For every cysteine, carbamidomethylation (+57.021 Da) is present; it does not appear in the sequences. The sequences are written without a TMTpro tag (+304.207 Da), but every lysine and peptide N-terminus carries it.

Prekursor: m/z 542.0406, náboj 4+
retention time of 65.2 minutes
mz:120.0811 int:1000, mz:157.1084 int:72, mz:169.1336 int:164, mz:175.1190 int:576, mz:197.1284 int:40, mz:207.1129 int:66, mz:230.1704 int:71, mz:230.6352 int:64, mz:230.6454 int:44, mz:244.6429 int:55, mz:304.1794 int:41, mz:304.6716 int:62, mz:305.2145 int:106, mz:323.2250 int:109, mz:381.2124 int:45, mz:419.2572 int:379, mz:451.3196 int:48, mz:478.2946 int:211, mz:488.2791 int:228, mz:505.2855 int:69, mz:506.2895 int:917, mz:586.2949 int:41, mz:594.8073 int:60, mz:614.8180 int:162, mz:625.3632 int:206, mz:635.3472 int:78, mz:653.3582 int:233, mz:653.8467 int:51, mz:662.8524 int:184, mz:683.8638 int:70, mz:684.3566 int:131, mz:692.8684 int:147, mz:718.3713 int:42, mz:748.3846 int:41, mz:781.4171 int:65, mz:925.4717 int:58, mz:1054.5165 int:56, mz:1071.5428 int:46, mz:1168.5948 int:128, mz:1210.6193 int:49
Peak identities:
175.1190  y1
230.6352  y3^2
594.8073  y9^2
692.8684  y11^2
419.2572  b1
506.2895  b2
653.3582  b3
781.4171  b4
157.1084  y1-H2O
586.2949  y9-NH3^2
683.8638  y11-H2O^2
684.3566  y11-NH3^2
748.3846  y12-NH3^2
488.2791  b2-H2O
635.3472  b3-H2O
478.2946  a2
625.3632  a3
169.1336  int. PV-CO
197.1284  int. PV
120.0811  Imm-F
305.2145  intact tag
Rank 1: NSFQPVNSLREEERR (99%)
PTMs: only the fixed ones; Elemental formula: C85[13C]7H150N28[15N]2O30; Theoretical neutral mass: 2164.1310 Da; Explained intensity: 78%; Measured neutral mass: 2164.133 Da; Order taken from the database: P5-V6, N7-E12, E13-R14

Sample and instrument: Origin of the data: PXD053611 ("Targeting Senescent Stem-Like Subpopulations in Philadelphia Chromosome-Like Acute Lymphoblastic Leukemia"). Derived from Mus musculus. Conditions of this sample: run type: fraction series; material: leukemia cells from xenograft; health: CRLF2-rearranged Ph-like B-cell acute lymphoblastic leukemia; treatment: ruxolitinib in vivo; extract: TiO2 phosphopeptide enrichment; mixed channels: ruxolitinib 0, 3, 7, 28, 56 days in two xenograft models; fraction: 19. The digest was prepared with trypsin. MS instrument: Q Exactive HF | fragmentation: HCD.